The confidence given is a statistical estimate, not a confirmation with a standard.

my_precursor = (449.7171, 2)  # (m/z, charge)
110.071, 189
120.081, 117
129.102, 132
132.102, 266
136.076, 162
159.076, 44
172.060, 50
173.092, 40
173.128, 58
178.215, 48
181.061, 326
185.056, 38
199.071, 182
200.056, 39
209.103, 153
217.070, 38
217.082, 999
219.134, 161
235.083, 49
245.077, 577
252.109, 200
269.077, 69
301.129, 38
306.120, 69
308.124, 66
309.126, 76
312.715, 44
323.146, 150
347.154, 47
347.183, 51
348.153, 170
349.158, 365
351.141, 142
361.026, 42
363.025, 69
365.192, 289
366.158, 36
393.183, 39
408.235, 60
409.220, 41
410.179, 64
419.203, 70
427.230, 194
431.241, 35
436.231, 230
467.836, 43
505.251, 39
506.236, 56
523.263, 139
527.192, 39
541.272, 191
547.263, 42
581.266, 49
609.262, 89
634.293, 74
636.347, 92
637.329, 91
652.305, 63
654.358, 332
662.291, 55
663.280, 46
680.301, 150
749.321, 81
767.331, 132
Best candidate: DELNHASL
Probability: 0.70
Alternatives: DELNHASI (0.25)
The sequence fits with Ile and with Leu.
Assignments for the first candidate:
* 110.071 = imm H
* 132.102 = y1
* 159.076 = internal AS
* 209.103 = internal HA
* 217.082 = a2
* 219.134 = y2
* 245.077 = b2
* 252.109 = internal NH
* 323.146 = internal NHA
* 365.192 = internal LNH
* 409.220 = y4-H2O
* 410.179 = internal NHAS
* 427.230 = y4
* 436.231 = internal LNHA
* 523.263 = y5-H2O
* 541.272 = y5
* 581.266 = a5
* 609.262 = b5
* 636.347 = y6-H2O
* 637.329 = y6-NH3
* 652.305 = a6
* 654.358 = y6
* 662.291 = b6-H2O
* 663.280 = b6-NH3
* 680.301 = b6
* 749.321 = b7-H2O
* 767.331 = b7

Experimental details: Taxon: Homo sapiens. Recorded for this sample: extract: HLA-I bound peptides (immunoprecipitation). Keep in mind that nobody digested this sample with a protease before measuring it. Peptides were fragmented with HCD and the spectra were recorded on Orbitrap Fusion Lumos.